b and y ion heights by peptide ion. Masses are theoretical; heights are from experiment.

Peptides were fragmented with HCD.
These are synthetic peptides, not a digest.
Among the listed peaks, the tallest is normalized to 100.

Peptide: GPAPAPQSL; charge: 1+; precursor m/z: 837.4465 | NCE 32
132.102 1 y_1
155.081 3 b_2
219.134 1 y_2
226.119 49 b_3
323.171 6 b_4
347.193 3 y_3
394.208 21 b_5
444.245 100 y_4
491.261 1 b_6
515.282 6 y_5
612.335 42 y_6
619.320 5 b_7
683.372 3 y_7
706.352 3 b_8
780.425 1 y_8

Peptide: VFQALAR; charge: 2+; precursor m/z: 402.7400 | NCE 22
175.119 3 y_1
246.156 5 y_2
247.144 30 b_2
279.672 9 y_5(2+)
353.206 20 y_6(2+)
359.240 9 y_3
375.203 9 b_3
430.277 40 y_4
446.240 3 b_4
558.336 100 y_5
705.404 20 y_6

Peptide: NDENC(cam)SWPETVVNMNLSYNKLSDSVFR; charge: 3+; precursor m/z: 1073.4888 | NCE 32
175.119 21 y_1
230.077 46 b_2
322.187 10 y_2
359.120 47 b_3
421.256 5 y_3
473.163 35 b_4
508.288 59 y_4
623.315 15 y_5
633.193 21 b_5
710.347 34 y_6
720.225 6 b_6
771.899 4 y_13(2+)
823.431 27 y_7
837.419 6 y_14(2+)
894.441 16 y_15(2+)
906.305 7 b_7
943.975 19 y_16(2+)
951.526 10 y_8
993.509 8 y_17(2+)
1044.033 12 y_18(2+)
1065.569 22 y_9
1108.554 7 y_19(2+)
1157.081 100 y_20(2+)
1228.632 12 y_10
1250.120 13 y_21(2+)
1293.636 7 y_22(2+)
1315.664 35 y_11
1428.748 14 y_12
1542.791 15 y_13
1673.832 8 y_14
1787.875 15 y_15
1886.943 8 y_16

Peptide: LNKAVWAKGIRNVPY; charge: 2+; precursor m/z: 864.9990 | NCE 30
228.134 15 b_2
279.134 69 y_2
356.229 22 b_3
378.202 3 y_3
392.229 4 b_7(2+)
427.266 58 b_4
526.335 48 b_5
602.335 3 y_10(2+)
619.380 3 b_11(2+)
648.346 14 y_5
651.870 4 y_11(2+)
676.401 10 b_12(2+)
687.388 6 y_12(2+)
725.936 69 b_13(2+)
751.436 25 y_13(2+)
761.430 8 y_6
774.462 7 b_14(2+)
783.451 21 b_7
808.457 15 y_14(2+)
818.452 55 y_7
911.546 7 b_8
946.547 40 y_8
968.568 3 b_9
1017.584 58 y_9
1081.652 4 b_10
1203.663 100 y_10
1302.732 43 y_11
1351.796 3 b_12
1373.769 27 y_12
1450.864 12 b_13
1501.864 3 y_13

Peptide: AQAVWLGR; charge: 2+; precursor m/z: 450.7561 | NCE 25
175.119 1 y_1
200.103 59 b_2
232.140 7 y_2
266.156 1 y_4(2+)
271.140 30 b_3
315.690 1 y_5(2+)
345.224 9 y_3
351.208 1 y_6(2+)
370.208 5 b_4
415.238 2 y_7(2+)
531.304 42 y_4
556.288 1 b_5
630.372 31 y_5
669.372 1 b_6
701.409 100 y_6
829.468 1 y_7

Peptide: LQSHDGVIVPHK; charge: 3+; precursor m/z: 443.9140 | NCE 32
147.113 32 y_1
191.116 5 y_3(2+)
242.150 8 b_2
284.172 24 y_2
381.224 100 y_3
480.293 14 y_4
501.280 12 y_9(2+)
544.796 22 y_10(2+)
593.377 15 y_5
608.825 9 y_11(2+)
638.289 9 b_6
737.358 33 b_7
749.467 11 y_7
850.442 12 b_8
864.494 15 y_8

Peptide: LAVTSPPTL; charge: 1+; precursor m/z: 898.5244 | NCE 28
132.102 1 y_1
185.128 1 b_2
233.150 1 y_2
284.197 1 b_3
330.202 4 y_3
385.245 1 b_4
427.255 100 y_4
472.277 1 b_5
514.287 7 y_5
569.329 1 b_6
615.335 1 y_6
666.382 1 b_7
714.403 1 y_7
767.430 1 b_8
785.440 1 y_8

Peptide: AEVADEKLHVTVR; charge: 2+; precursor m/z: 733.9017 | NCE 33
175.119 28 y_1
201.087 100 b_2
274.187 9 y_2
300.155 48 b_3
371.193 8 b_4
375.235 37 y_3
426.774 7 y_7(2+)
474.303 33 y_4
486.219 9 b_5
491.296 25 y_8(2+)
548.809 20 y_9(2+)
584.328 53 y_10(2+)
611.362 88 y_5
615.262 8 b_6
633.862 75 y_11(2+)
698.383 12 y_12(2+)
724.446 69 y_6
743.357 5 b_7
852.541 39 y_7
856.441 17 b_8
981.584 34 y_8
993.500 8 b_9
1092.568 10 b_10
1096.611 51 y_9
1167.648 60 y_10
1193.616 2 b_11
1266.716 17 y_11
1292.684 4 b_12